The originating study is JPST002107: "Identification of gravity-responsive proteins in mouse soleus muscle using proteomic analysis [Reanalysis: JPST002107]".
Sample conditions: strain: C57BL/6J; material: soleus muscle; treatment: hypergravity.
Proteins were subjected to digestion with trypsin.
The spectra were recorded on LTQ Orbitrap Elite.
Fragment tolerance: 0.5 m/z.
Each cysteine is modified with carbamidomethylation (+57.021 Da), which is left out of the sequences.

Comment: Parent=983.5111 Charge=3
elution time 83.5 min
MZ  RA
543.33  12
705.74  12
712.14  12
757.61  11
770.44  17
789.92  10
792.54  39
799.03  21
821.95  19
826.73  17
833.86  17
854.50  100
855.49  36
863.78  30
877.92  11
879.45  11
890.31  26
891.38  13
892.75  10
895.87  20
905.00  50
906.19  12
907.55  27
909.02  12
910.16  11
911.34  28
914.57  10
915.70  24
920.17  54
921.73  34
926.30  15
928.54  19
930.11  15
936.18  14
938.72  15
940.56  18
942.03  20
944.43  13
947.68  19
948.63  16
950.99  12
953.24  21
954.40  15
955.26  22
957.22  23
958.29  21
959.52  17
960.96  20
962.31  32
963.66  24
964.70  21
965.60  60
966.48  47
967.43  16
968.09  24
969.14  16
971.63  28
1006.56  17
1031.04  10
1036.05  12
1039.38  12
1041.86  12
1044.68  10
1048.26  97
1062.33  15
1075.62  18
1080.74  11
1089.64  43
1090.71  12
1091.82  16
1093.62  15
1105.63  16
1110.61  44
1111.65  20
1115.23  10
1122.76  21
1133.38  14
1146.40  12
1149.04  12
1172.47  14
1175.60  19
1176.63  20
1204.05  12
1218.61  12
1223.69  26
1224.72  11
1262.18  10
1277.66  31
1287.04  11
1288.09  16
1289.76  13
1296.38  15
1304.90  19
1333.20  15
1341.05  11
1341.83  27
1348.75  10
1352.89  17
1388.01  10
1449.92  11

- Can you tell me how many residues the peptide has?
  Residue count: 29.

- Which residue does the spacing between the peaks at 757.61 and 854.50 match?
  The distance between the peaks is 96.89, which fits the residue mass of proline (P), 97.05.

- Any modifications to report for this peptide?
  No, nothing to report.

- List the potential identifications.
  GEPGAGSPVKGCTGDLLEIQQPVDLAALR, 99%

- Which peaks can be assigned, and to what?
  543.33: y5+ | 757.61: y7+ | 789.92: y14++ or b17-H2O++ | 799.03: b17++ | 854.50: y8+ | 855.49: y8+ M+1 | 920.17: b19++ | 921.73: y27+++ | 1006.56: y18++ | 1048.26: b21++ | 1110.61: y10+ | 1111.65: y10+ M+1 | 1146.40: b23++ | 1223.69: y11+ | 1224.72: y11+ M+1 | 1304.90: y25++ | 1333.20: y26++ | 1352.89: y12+ | 1388.01: b28++

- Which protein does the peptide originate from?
  5-oxoprolinase (Oplah, Q8K010), residues 145 to 173.

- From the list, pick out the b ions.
  b17, b19, b21, b23 and b28.

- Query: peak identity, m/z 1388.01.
  Identity of m/z 1388.01: b28++ - the first 28 residues (GEPGAGSPVKGCTGDLLEIQQPVDLAAL), charge 2+.

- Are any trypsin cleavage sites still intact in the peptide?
  1 (after K10).